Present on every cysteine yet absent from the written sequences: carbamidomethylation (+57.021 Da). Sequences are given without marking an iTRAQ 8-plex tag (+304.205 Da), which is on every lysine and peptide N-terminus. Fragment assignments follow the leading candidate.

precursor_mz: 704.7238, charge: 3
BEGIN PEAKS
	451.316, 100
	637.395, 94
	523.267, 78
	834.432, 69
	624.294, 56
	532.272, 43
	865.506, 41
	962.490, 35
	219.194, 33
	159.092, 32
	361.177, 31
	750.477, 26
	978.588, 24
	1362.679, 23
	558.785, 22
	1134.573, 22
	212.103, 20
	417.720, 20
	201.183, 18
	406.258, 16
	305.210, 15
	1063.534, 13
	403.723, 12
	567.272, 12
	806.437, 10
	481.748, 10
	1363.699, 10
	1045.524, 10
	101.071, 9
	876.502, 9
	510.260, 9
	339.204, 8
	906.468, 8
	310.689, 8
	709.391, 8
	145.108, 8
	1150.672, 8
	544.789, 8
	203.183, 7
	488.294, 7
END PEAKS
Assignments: no assignments
Hits: no confident match
Precursor neutral mass: 2111.150 Da

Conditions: Sample: Phaeodactylum tricornutum. Recorded for this sample: material: cells. The protease used was trypsin. MS/MS acquired on LTQ Orbitrap Velos.